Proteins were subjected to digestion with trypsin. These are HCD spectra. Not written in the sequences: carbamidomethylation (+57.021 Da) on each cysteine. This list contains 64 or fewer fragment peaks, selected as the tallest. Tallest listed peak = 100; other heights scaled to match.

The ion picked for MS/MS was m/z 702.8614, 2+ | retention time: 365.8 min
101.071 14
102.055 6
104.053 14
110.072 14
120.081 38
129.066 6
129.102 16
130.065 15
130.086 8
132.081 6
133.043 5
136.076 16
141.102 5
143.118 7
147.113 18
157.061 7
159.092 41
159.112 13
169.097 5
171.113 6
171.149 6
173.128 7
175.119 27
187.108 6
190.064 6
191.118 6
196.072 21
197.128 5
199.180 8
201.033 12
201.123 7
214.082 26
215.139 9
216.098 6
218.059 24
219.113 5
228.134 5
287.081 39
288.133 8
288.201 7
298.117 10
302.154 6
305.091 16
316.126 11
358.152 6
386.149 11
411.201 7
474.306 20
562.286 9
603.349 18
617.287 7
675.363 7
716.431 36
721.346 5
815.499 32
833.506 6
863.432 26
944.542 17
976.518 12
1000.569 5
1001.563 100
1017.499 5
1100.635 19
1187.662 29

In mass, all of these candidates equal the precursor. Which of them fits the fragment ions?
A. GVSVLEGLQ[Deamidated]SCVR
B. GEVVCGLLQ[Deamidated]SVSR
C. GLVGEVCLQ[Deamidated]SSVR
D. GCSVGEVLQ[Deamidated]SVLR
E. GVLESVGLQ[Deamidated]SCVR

D
Count of matched b and y ions: 1 for A, 1 for B, 2 for C, 12 for D and 1 for E.

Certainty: confident, 99%
Ions assigned: 175.119 (y(1)), 288.201 (y(2)), 474.306 (y(4)), 603.349 (y(5)), 716.431 (y(6)), 815.499 (y(7)), 944.542 (y(8)), 1001.563 (y(9)), 1100.635 (y(10)), 1187.662 (y(11)), 218.059 (b(2)), 305.091 (b(3)), 287.081 (b(3)-H2O), 386.149 (b(4)-H2O), 190.064 (a(2)), 159.112 (int. SV-CO), 169.097 (int. SV-H2O), 187.108 (int. SV), 102.055 (imm. E), 133.043 (imm. C(cam))